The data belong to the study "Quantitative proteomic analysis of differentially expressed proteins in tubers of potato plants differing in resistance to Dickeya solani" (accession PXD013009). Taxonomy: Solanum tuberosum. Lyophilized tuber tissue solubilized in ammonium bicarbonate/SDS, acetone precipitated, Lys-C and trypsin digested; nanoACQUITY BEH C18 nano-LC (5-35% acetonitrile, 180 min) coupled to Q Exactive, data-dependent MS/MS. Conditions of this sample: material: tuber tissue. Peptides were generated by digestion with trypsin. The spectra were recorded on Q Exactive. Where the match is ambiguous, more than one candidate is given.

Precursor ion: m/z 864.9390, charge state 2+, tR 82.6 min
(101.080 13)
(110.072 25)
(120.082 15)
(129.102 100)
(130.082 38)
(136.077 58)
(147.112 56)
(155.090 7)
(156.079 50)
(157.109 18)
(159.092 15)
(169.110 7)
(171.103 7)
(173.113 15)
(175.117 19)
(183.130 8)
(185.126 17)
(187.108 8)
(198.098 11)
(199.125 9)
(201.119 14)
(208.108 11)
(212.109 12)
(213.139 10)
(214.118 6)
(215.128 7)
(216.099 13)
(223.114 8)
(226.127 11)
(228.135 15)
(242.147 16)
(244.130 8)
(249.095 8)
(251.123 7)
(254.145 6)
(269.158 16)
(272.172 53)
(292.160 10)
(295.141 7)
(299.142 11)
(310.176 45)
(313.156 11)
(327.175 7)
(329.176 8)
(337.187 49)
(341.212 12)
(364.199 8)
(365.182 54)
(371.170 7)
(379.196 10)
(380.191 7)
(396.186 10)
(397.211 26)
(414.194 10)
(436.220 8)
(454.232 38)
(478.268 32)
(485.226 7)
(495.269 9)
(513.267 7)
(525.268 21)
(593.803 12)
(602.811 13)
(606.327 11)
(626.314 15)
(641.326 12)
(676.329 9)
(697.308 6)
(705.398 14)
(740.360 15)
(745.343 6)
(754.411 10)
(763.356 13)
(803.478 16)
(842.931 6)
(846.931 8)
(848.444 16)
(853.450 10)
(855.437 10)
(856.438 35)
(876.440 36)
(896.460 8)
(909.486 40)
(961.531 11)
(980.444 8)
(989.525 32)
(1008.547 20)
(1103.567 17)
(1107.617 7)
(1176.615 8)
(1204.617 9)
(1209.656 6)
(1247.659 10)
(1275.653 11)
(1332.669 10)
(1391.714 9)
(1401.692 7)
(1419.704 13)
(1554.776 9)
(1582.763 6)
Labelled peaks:
- 147.112: y(1)
- 310.176: y(2)
- 397.211: y(3)
- 454.232: y(4)
- 525.268: y(5)
- 626.314: y(6)
- 740.360: y(7)
- 853.450: y(8)
- 676.329: b(5)
- 763.356: b(6)
- 876.440: b(7)
- 989.525: b(8)
- 495.269: b(8)^2+
- 1103.567: b(9)
- 1204.617: b(10)
- 602.811: b(10)^2+
- 1275.653: b(11)
- 1332.669: b(12)
- 1419.704: b(13)
- 1582.763: b(14)
- 129.102: y(1)-H2O
- 379.196: y(3)-H2O
- 436.220: y(4)-H2O
- 1554.776: y(14)-H2O
- 745.343: b(6)-H2O
- 593.803: b(10)-H2O^2+
- 1401.692: b(13)-H2O
- 848.444: a(7)
- 961.531: a(8)
- 1176.615: a(10)
- 1247.659: a(11)
- 1391.714: a(13)
- 856.438: prec-NH3^2+
- 216.099: internal AGS
- 136.077: immonium Y
- 159.092: immonium W
Candidate: RWTTMSILNTAGSYK
P(correct): 99%
Elemental formula: C76H121N21O23S | Calculated monoisotopic mass: 1727.8665 Da | Error: -1.8 ppm | Backbone bonds with an ion: 10 of 14 | Observed mass: 1727.863 Da